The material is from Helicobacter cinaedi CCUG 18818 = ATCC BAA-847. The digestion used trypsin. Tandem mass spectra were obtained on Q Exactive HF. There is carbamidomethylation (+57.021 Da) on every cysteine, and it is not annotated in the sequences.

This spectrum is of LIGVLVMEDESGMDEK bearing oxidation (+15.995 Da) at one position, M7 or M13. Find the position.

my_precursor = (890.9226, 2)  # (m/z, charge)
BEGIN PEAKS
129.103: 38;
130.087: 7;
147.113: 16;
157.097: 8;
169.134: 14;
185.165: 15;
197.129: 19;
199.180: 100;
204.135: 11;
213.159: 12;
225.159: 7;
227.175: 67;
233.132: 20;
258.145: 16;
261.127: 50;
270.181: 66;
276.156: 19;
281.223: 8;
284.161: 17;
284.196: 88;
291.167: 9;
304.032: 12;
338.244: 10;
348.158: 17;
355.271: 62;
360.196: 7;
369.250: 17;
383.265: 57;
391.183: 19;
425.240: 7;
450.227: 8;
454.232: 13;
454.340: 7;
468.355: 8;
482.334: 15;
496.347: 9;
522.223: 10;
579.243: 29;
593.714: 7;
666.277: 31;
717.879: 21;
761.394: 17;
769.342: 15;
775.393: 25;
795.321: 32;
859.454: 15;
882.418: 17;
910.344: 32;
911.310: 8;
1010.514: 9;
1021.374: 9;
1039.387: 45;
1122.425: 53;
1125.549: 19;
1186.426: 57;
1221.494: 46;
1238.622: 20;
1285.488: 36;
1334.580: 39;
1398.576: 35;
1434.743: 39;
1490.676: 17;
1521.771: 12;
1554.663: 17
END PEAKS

Take y7+ at 795.321, y8+ at 910.344 and y9+ at 1039.387: this evidence fits M7 and not M13. The site is M7, and the peptide is written LIGVLVM[+15.9949]EDESGMDEK.

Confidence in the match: 99%
Matched peaks:
* 147.113 = y1+
* 276.156 = y2+
* 391.183 = y3+
* 522.223 = y4+
* 579.243 = y5+
* 666.277 = y6+
* 795.321 = y7+
* 910.344 = y8+
* 1039.387 = y9+
* 1186.426 = y10+
* 593.714 = y10++
* 1285.488 = y11+
* 1398.576 = y12+
* 1554.663 = y14+
* 227.175 = b2+
* 284.196 = b3+
* 383.265 = b4+
* 496.347 = b5+
* 129.103 = y1-H2O+
* 130.087 = y1-NH3+
* 258.145 = y2-H2O+
* 1021.374 = y9-H2O+
* 1122.425 = y10-CH4SO+
* 1221.494 = y11-CH4SO+
* 1334.580 = y12-CH4SO+
* 1490.676 = y14-CH4SO+
* 199.180 = a2+
* 355.271 = a4+
* 468.355 = a5+
* 157.097 = internal GV
* 185.165 = internal VL-CO
* 213.159 = internal VL
* 270.181 = internal IGV
* 360.196 = internal LVM[+15.9949]
* 369.250 = internal GVLV
Probable co-eluting peptide: M[+15.9949]LSPVIDKLAEDYSGK (2+), giving y2+ 204.135, b2+ 261.127, y3+ 291.167, b3+ 348.158, y4+ 454.232, y8+ 882.418, y9+ 1010.514, y10+ 1125.549, y11+ 1238.622, y13+ 1434.743, y14+ 1521.771